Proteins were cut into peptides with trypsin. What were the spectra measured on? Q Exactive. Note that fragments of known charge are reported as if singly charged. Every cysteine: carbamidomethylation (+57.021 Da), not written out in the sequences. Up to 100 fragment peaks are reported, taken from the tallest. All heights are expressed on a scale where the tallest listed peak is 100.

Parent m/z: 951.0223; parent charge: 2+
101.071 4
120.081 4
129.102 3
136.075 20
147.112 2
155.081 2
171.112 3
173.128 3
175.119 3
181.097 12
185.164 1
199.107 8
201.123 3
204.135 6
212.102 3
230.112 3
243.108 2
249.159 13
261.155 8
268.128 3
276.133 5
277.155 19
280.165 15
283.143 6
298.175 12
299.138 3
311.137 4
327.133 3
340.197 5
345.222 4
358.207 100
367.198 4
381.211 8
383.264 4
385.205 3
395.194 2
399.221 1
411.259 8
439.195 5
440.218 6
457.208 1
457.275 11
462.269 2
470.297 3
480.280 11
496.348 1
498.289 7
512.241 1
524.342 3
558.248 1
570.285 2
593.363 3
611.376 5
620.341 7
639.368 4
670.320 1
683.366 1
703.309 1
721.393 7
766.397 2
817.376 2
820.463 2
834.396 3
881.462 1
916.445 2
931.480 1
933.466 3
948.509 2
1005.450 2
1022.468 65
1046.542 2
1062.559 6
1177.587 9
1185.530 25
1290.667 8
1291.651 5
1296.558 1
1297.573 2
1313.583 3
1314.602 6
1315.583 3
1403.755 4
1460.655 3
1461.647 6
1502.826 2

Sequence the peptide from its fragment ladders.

For the precursor at m/z 951.0223 in charge state 2+, the neutral mass is 1900.030 Da.

y ions in order from the C-terminus, measured from water plus a proton (19.018):
y1 147.112: +128.094 = K
y2 204.135: +57.023 = G
y3 261.155: +57.020 = G
y4 358.207: +97.052 = P
y5 457.275: +99.068 = V
y6 620.341: +163.066 = Y
y7 721.393: +101.052 = T
y8 820.463: +99.070 = V
y9 948.509: +128.046 = Q
y10 1062.559: +114.050 = N
y11 1177.587: +115.028 = D
y12 1290.667: +113.080 = L/I
y13 1403.755: +113.088 = L/I
y14 1502.826: +99.071 = V
From the end of the y ladder to the whole peptide (MH+): 398.21 = an open gap

b fragments, read from the N-terminus, starting with one proton (1.007):
b2 201.123: +200.116 = possibly L/I + S, or T + V
b3 298.175: +97.052 = P
b4 399.221: +101.046 = T
b5 498.289: +99.068 = V
b6 611.376: +113.087 = L/I

What the steps support is <200.116>PTVLLDNQVTYVPGGK; they leave the rest open. Mass does not tell L from I, so L stands for either.

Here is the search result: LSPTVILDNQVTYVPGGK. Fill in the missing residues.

200.116 = LS (calculated 200.116)
Its calculated mass is 1900.031 Da, and the precursor gives 1900.030.

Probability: 99%
Matched peaks: immonium Q (101.071), y1-H2O (129.102), immonium Y (136.075), y1 (147.112), int. PG (155.081), int. PT-CO (171.112), a2 (173.128), int. PT-H2O (181.097), int. PT (199.107), b2 (201.123), y2 (204.135), int. PGG (212.102), int. NQ (243.108), y3 (261.155), b3-H2O (280.165), b3 (298.175), y4-H2O (340.197), y4 (358.207), b4-H2O (381.211), int. SPTV (385.205), b4 (399.221), int. PTVI (411.259), y5 (457.275), a5 (470.297), b5-H2O (480.280), b5 (498.289), int. PTVIL (524.342), b6-H2O (593.363), b6 (611.376), y6 (620.341), int. PTVILD (639.368), y7 (721.393), y8 (820.463), y9-NH3 (931.480), y9 (948.509), y10 (1062.559), y11 (1177.587), y12 (1290.667), y13 (1403.755), y14 (1502.826)